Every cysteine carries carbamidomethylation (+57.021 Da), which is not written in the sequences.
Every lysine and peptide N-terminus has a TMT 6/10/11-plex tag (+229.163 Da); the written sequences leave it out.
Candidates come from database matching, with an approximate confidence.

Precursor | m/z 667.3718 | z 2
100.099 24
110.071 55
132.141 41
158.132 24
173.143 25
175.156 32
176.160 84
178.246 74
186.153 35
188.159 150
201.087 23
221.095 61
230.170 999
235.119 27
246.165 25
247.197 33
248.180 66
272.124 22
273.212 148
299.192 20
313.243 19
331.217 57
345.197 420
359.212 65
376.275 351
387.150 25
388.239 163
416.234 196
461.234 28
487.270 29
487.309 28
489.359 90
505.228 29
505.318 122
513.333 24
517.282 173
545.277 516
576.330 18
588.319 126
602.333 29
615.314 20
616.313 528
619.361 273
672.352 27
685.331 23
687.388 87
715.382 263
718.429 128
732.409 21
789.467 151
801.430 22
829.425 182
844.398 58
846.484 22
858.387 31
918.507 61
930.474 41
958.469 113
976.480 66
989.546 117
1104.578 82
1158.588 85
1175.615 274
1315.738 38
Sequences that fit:
1) DAEAVNEK (0.99)
Calculated mass: 1332.7291 Da
Mass error: -0.0 ppm
Share of listed intensity explained: 71%
Bonds covered: 7 of 7
Measured neutral mass: 1332.729 Da
What each peak is: 376.275: y1; 505.318: y2; 619.361: y3; 718.429: y4; 789.467: y5; 918.507: y6; 989.546: y7; 345.197: b1; 416.234: b2; 545.277: b3; 616.313: b4; 715.382: b5; 829.425: b6; 958.469: b7; 487.309: y2-H2O; 602.333: y3-NH3; 388.239: a2; 517.282: a3; 588.319: a4; 687.388: a5; 801.430: a6; 930.474: a7; 201.087: internal-AE; 272.124: internal-AEA; 230.170: intact tag

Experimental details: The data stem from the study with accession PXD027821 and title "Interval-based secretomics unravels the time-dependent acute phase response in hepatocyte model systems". Biological source: Homo sapiens. Secretomes dried, processed by SP3, digested with trypsin/LysC, TMT-labelled, pooled, high-pH reversed-phase fractionated into 8 fractions; nanoLC C18 50 cm, DDA on Q Exactive Plus or Orbitrap Fusion Lumos. Recorded for this sample: material: secretome (cell culture supernatant). Proteolysis was carried out with trypsin.